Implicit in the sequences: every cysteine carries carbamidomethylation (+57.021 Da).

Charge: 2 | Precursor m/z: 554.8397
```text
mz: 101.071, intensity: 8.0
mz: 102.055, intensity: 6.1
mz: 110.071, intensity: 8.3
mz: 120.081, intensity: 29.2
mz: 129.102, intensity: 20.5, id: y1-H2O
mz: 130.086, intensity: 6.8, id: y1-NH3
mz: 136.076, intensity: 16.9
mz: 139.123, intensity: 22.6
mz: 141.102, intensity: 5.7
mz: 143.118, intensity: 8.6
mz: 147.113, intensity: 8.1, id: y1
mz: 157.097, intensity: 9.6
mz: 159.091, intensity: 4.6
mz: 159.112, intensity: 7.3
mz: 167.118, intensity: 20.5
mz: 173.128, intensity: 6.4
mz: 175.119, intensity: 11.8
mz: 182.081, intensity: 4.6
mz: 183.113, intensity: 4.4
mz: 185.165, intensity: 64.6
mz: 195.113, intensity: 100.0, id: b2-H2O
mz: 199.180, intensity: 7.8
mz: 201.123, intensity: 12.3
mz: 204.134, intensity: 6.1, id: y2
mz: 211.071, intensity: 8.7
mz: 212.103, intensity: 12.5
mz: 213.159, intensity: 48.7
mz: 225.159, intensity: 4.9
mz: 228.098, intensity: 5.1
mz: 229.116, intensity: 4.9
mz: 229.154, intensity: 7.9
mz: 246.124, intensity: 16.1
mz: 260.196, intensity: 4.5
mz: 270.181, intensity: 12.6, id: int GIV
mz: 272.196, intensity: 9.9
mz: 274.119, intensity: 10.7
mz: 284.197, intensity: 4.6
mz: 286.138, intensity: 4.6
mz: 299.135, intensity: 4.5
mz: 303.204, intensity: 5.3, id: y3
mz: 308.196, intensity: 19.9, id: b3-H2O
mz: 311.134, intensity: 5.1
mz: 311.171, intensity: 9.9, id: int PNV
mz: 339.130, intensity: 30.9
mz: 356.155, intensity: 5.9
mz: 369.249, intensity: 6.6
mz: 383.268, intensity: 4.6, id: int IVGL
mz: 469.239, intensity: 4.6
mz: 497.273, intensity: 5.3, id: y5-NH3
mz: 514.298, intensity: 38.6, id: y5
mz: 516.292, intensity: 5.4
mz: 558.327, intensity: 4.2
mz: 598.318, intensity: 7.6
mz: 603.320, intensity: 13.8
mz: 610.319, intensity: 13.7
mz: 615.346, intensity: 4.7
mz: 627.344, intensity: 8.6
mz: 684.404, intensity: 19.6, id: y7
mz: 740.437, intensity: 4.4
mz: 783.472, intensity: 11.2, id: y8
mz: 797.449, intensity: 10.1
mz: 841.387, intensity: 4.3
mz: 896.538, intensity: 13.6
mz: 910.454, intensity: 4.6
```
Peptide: [Acetyl]-IGIVGLPNVGK - 99%
Calculated mass: 1107.6652 Da | Backbone bonds with an ion: 6 of 10 | Protein match: Obg-like ATPase 1 (OLA1, Q9NTK5) | Protein's organism: Homo sapiens | Measured neutral mass: 1107.665 Da

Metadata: The sample analysed here came from Homo sapiens. Sample details: run type: fraction series; strain: MHCC97H; material: cells; health: hepatocellular carcinoma; method: Q Exactive, data-dependent LC-MS/MS. Fragmentation by HCD.